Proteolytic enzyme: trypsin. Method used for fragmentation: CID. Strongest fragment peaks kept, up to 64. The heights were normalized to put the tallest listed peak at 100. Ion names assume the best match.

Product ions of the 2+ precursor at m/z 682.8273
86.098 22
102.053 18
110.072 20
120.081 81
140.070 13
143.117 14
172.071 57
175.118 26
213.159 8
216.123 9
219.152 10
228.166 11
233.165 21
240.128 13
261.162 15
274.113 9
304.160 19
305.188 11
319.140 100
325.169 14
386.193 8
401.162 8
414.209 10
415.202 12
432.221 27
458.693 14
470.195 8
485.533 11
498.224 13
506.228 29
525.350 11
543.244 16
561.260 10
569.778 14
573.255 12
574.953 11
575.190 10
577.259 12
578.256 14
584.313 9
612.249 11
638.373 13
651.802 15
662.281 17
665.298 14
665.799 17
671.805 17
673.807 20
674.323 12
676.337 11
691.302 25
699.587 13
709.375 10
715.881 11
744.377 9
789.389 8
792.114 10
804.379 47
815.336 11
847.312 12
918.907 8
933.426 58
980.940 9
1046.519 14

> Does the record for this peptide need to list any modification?
No, none.

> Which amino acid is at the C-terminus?
R = arginine.

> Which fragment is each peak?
{"y1+": 175.118, "y2+": 304.160, "y4+": 506.228, "y5+": 577.259, "y6+": 691.302, "y7+": 804.379, "y8+": 933.426, "y9+": 1046.519, "b2+": 172.071, "b3+": 319.140, "b4+": 432.221, "b5+": 561.260, "b4-H2O+": 414.209, "b4-NH3+": 415.202, "precursor-NH3++": 674.323, "imm. L/I": 86.098, "imm. E": 102.053, "imm. F": 120.081}

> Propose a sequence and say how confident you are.
GNFLELNASDER (high)

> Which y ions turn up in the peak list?
y1, y2, y4, y5, y6, y7, y8 and y9.

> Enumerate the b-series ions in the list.
b2, b3, b4 and b5.